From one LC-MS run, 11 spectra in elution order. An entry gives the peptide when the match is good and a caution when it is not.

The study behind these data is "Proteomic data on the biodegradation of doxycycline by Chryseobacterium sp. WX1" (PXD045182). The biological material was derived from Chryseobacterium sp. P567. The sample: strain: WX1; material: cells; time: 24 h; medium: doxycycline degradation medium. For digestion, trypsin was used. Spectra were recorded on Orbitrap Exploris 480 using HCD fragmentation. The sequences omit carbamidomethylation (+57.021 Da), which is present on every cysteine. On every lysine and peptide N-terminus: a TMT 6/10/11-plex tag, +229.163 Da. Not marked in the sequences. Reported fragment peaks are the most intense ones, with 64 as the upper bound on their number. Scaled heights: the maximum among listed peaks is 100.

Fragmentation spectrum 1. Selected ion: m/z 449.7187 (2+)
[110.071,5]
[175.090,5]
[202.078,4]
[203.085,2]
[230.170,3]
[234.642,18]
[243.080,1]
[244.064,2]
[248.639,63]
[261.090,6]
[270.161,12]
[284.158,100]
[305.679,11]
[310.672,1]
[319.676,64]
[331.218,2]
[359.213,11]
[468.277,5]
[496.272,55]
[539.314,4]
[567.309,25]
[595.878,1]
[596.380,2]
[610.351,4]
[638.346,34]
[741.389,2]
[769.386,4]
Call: unidentified

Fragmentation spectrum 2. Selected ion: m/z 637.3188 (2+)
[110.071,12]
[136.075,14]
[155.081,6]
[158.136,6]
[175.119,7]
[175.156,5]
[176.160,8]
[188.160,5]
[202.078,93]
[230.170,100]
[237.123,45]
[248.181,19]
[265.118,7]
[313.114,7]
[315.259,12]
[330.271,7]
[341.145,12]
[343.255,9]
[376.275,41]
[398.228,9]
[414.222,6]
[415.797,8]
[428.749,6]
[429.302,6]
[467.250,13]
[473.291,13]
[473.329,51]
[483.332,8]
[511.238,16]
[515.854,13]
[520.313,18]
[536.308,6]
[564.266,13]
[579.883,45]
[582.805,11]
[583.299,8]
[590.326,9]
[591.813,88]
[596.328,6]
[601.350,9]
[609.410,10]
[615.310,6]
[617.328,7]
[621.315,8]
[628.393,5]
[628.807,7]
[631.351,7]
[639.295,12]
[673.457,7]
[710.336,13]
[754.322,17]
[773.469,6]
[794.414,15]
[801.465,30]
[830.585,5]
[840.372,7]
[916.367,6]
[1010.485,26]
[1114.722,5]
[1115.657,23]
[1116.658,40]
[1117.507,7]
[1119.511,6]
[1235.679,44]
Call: unidentified

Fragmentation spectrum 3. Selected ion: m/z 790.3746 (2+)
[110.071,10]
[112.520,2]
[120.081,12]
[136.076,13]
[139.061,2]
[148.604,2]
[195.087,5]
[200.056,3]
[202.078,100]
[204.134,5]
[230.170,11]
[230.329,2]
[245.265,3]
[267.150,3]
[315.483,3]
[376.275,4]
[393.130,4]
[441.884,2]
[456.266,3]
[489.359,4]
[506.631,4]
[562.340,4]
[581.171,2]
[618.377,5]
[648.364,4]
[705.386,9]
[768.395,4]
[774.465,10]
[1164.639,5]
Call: no confident match

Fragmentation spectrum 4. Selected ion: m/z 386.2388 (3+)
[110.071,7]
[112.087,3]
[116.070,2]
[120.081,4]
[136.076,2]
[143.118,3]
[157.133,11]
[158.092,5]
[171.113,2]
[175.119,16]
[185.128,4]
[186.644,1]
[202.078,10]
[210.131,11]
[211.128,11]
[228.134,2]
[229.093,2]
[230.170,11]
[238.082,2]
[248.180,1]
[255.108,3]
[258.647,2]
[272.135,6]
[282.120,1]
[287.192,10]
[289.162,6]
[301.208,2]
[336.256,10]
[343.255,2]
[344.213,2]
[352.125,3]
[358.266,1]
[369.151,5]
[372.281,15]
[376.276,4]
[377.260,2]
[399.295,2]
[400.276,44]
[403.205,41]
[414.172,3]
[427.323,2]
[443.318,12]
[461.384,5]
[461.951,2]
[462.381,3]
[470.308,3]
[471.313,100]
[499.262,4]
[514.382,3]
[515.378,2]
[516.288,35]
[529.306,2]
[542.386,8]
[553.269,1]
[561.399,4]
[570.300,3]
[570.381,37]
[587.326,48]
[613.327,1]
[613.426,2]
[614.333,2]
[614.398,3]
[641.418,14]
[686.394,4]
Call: GIAVALNNR, probability 0.98
Explained peaks: 112.087: R-NH3 immonium, 143.118: int. AV-CO, 157.133: int. IA-CO, 158.092: y1-NH3, 171.113: int. AV, 175.119: y1, 185.128: int. IA, 228.134: int. LN, 229.093: int. NN, 230.170: intact tag, 258.647: y4^2, 272.135: y2-NH3, 287.192: b1, 289.162: y2, 372.281: a2, 400.276: b2, 403.205: y3, 443.318: a3, 471.313: b3, 499.262: y4-NH3, 516.288: y4, 542.386: a4, 570.300: y5-NH3, 570.381: b4, 587.326: y5, 613.426: a5, 641.418: b5, 686.394: y6

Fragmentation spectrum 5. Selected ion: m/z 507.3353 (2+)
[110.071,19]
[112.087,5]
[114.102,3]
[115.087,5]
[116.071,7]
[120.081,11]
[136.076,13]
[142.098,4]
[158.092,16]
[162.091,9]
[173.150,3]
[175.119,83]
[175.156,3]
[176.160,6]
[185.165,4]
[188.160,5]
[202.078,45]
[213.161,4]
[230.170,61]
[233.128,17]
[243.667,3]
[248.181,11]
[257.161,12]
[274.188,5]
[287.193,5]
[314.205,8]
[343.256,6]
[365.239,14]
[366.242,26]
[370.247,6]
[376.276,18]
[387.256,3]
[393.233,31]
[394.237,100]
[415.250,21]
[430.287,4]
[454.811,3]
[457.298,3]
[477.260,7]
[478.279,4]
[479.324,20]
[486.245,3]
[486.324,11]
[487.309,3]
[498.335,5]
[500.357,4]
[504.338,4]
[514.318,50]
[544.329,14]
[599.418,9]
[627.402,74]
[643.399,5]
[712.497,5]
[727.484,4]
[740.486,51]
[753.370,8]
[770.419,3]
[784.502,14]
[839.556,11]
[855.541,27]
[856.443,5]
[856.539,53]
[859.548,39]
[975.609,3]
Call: GQVLLVR, probability 0.45; alternatively GQVILVR, probability 0.45
Mass alone cannot separate the I and L versions.
Explained peaks (top candidate): 112.087: R-NH3 immonium, 158.092: y1-NH3, 175.119: y1, 230.170: intact tag, 257.161: y2-NH3, 274.188: y2, 287.193: b1, 370.247: y3-NH3, 387.256: a2, 415.250: b2, 486.324: a3, 498.335: prec-H2O^2, 500.357: y4, 514.318: b3, 599.418: y5, 627.402: b4, 727.484: y6, 740.486: b5, 839.556: b6

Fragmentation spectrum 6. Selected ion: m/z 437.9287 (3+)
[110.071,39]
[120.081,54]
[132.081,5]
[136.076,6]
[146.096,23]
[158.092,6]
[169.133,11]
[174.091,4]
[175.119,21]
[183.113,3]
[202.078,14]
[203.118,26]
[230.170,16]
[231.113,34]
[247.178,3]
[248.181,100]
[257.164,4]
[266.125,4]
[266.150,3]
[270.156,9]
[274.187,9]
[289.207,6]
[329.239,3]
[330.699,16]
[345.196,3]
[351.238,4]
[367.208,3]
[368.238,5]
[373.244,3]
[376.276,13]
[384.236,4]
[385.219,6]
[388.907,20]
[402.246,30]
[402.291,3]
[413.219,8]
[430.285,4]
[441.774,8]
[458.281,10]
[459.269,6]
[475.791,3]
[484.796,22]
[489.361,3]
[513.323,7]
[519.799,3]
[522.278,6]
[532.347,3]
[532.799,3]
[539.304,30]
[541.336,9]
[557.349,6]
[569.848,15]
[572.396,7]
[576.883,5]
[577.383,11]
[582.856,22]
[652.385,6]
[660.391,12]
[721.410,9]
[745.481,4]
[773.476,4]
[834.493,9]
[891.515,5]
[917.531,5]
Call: none found

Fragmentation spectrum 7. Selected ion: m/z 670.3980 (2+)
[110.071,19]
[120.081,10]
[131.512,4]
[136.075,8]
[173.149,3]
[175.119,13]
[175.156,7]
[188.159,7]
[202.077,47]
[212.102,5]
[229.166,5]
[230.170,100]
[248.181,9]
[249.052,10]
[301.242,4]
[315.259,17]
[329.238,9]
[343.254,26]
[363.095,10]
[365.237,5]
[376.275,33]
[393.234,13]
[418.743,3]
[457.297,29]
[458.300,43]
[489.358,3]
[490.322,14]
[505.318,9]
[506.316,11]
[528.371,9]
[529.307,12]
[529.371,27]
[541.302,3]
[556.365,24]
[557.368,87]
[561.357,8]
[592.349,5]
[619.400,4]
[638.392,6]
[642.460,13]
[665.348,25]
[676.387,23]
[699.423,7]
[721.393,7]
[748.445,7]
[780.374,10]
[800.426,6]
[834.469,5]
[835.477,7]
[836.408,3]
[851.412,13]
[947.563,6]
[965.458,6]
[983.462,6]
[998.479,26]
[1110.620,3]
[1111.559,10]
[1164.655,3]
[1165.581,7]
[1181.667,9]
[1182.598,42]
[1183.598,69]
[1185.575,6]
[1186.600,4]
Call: YLLESEK, probability 0.90
Explained peaks: 136.075: Y immonium, 230.170: intact tag, 365.237: a1, 376.275: y1, 393.234: b1, 505.318: y2, 506.316: b2, 592.349: y3, 619.400: b3, 721.393: y4, 748.445: b4, 834.469: y5, 835.477: b5, 947.563: y6

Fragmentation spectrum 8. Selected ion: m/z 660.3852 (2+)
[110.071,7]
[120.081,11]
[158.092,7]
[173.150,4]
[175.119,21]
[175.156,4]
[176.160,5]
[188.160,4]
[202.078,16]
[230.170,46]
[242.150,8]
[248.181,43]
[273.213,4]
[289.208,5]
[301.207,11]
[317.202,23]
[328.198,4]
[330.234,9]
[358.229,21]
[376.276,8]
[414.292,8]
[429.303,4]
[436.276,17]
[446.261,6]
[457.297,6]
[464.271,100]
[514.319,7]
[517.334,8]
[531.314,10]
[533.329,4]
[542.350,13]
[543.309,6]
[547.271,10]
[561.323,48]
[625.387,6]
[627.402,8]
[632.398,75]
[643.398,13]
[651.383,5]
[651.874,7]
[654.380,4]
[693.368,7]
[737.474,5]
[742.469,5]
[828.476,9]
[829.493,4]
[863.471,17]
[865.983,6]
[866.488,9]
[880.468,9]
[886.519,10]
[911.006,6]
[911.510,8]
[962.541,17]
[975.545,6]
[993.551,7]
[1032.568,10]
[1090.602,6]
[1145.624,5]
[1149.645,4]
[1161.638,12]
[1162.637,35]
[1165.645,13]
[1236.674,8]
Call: QVGIGSGFGLR, probability 0.98
Explained peaks: 120.081: F immonium, 158.092: y1-NH3, 175.119: y1, 230.170: intact tag, 328.198: y3-NH3, 330.234: a1, 358.229: b1, 429.303: a2, 457.297: b2, 514.319: b3, 627.402: b4, 651.383: prec-H2O^2, 651.874: prec-NH3^2, 693.368: y7, 828.476: b7, 863.471: y9, 962.541: y10, 975.545: b8, 1032.568: b9

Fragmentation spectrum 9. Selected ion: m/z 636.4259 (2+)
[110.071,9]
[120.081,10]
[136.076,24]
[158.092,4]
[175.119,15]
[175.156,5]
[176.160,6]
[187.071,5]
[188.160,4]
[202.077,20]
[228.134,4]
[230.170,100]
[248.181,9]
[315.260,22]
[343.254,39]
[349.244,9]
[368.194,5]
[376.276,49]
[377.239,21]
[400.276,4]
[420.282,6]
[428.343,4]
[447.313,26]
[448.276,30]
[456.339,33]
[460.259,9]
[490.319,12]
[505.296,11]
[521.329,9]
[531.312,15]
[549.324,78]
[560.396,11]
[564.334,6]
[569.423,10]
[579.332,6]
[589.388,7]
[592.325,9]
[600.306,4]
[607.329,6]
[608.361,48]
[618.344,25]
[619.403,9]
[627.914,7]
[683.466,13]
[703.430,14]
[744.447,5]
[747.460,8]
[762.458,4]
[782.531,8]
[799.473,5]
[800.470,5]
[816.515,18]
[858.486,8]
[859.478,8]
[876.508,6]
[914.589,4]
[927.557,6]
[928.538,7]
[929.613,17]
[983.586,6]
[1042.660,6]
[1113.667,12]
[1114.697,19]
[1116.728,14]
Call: IILNVNK, probability 0.90
Explained peaks: 230.170: intact tag, 315.260: a1, 343.254: b1, 376.276: y1, 428.343: a2, 456.339: b2, 490.319: y2, 569.423: b3, 589.388: y3, 627.914: prec-NH3^2, 683.466: b4, 703.430: y4, 782.531: b5, 816.515: y5

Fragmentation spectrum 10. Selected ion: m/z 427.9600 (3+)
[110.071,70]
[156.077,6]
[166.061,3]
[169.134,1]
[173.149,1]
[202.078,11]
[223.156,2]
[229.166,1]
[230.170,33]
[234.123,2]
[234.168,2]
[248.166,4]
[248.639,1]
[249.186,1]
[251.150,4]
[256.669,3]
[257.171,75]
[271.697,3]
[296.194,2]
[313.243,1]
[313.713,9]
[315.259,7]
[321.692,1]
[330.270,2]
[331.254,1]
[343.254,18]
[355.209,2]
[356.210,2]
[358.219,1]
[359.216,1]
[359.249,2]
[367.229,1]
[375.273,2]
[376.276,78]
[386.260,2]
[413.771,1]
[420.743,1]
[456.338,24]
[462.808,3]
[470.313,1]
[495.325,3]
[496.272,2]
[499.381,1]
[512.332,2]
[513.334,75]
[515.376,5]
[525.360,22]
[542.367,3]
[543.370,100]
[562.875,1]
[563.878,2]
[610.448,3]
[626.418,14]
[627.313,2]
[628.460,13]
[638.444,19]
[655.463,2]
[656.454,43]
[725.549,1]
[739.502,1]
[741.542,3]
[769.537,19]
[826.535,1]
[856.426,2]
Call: VITLLHK, probability 0.50; alternatively IVTLLHK, probability 0.10
The peaks leave doubt about the order of one residue pair.
Explained peaks (top candidate): 110.071: H immonium, 223.156: int. LH-CO, 230.170: intact tag, 251.150: int. LH, 257.171: y2^2, 313.713: y3^2, 359.249: y1-NH3, 376.276: y1, 495.325: y2-H2O, 513.334: y2, 515.376: a3, 525.360: b3-H2O, 543.370: b3, 626.418: y3, 628.460: a4, 638.444: b4-H2O, 656.454: b4, 739.502: y4, 741.542: a5, 769.537: b5

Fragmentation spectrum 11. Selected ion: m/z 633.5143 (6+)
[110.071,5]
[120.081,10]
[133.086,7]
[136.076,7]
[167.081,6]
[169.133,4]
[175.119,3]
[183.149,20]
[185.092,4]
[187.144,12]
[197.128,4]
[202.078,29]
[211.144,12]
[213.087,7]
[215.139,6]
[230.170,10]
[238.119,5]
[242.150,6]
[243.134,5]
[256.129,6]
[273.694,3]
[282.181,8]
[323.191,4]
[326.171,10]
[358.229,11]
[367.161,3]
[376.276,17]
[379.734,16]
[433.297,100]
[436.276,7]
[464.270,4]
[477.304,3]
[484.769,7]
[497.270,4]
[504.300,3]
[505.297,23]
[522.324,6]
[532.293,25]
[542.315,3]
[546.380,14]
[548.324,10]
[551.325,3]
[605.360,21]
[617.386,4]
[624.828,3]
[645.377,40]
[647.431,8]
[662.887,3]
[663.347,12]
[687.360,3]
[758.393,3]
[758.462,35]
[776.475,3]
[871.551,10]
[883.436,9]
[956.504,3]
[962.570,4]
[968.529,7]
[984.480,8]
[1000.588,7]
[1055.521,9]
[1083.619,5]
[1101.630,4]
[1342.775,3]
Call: no reliable match